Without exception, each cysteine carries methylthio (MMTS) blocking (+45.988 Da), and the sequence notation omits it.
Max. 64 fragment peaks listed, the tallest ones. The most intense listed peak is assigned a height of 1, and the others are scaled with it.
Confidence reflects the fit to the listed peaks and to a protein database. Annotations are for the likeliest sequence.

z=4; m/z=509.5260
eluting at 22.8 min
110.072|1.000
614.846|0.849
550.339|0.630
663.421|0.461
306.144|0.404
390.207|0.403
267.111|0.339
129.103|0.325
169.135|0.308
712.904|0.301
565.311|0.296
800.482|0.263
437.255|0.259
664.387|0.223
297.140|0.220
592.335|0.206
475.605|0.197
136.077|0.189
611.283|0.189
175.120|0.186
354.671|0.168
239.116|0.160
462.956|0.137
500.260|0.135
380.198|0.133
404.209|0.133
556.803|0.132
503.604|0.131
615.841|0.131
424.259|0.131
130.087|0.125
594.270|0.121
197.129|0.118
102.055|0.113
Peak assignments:
| m/z | ion |
|---|---|
| 175.120 | y1 +R |
| 437.255 | y3 +VY |
| 550.339 | y4 +I |
| 663.421 | y5 +I |
| 800.482 | y6 +H |
| 565.311 | y9^2 +NNT |
| 614.846 | y10^2 +V |
| 664.387 | y11^2 +V |
| 712.904 | y12^2 +P |
| 475.605 | y12^3 |
| 267.111 | b2 +HE |
| 611.283 | b5 +TKD |
| 306.144 | b5^2 |
| 354.671 | b6^2 +P |
| 404.209 | b7^2 +V |
| 556.803 | y9-NH3^2 |
| 297.140 | b5-H2O^2 |
| 239.116 | a2 |
| 169.135 | internal PV-CO |
| 197.129 | internal PV |
| 102.055 | imm. E |
| 110.072 | imm. H |
| 136.077 | imm. Y |
First choice: HETKDPVVNNTHIIVYR - 99%
Mods: none
Chemical formula: C90H143N27O27
Calculated monoisotopic mass: 2034.0647 Da
Error: +5.0 ppm
Matched intensity: 78%
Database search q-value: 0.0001
Protein's organism: Saccharomyces cerevisiae

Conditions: This sample is of Saccharomyces cerevisiae origin. Recorded for this sample: material: mitochondria; method: Orbitrap Exploris 480, DDA positive mode. For digestion, trypsin was used.